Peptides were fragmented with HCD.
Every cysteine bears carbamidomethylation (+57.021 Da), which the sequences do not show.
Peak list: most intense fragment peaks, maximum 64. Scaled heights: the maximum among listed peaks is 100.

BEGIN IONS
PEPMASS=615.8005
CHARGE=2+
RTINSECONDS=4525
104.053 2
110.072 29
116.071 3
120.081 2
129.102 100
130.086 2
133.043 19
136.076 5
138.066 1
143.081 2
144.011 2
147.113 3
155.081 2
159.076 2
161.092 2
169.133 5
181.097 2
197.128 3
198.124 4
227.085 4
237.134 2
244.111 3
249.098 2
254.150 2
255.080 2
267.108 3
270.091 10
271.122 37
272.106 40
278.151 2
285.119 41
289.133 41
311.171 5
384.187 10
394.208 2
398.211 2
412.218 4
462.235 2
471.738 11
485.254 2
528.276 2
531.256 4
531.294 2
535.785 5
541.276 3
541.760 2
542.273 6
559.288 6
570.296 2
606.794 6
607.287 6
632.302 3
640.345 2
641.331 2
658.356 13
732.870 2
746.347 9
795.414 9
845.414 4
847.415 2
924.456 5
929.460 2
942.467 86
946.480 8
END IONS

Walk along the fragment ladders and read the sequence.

Precursor neutral mass is 1229.586 Da (m/z 615.8005, charge state 2+).

From a start of water plus a proton (19.018), the y ions read from the C-terminal end:
y2 285.119: +266.101 = a gap, perhaps E + H
y3 384.187: +99.068 = V
y4 531.256: +147.069 = F
y5 632.302: +101.046 = T
y6 746.347: +114.045 = N
y7 845.414: +99.067 = V
y8 942.467: +97.053 = P
The last y ion falls 288.13 short of MH+, which corresponds to a gap, perhaps C(+57.02) + K

Here is the b series, read from the N-terminus and starting from a proton (1.007):
b2 289.133: +288.126 = a gap, perhaps C(+57.02) + K
b4 485.254: +196.121 = a gap, perhaps P + V
b(n) 847.415: +362.161 = a stretch that the mass alone does not identify
b(n) 946.480: +99.065 = V
Step from the last b ion to MH+ less water: 266.10 = a gap, perhaps E + H

Putting the steps together: {288.126}PVNTFV{266.101}. This is not a full sequence.

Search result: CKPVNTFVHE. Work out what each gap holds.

288.126 = C[+57.0215]K (calculated 288.126)
266.101 = HE (calculated 266.102)
The peptide's calculated mass is 1229.586 Da.

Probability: 0.99
Ion assignments: 110.072 is H immonium; 120.081 is F immonium; 133.043 is a_1; 169.133 is internal PV-CO; 197.128 is internal PV; 237.134 is internal VH; 267.108 is y_2-H2O; 271.122 is b_2-H2O; 272.106 is b_2-NH3; 285.119 is y_2; 289.133 is b_2; 311.171 is internal PVN; 384.187 is y_3; 412.218 is internal PVNT; 462.235 is internal VNTF; 471.738 is y_8++; 485.254 is b_4; 531.256 is y_4; 535.785 is y_9++; 542.273 is b_9++; 559.288 is internal PVNTF; 606.794 is precursor-H2O++; 607.287 is precursor-NH3++; 632.302 is y_5; 658.356 is internal PVNTFV; 746.347 is y_6; 845.414 is y_7; 847.415 is b_7; 924.456 is y_8-H2O; 929.460 is b_8-NH3; 942.467 is y_8; 946.480 is b_8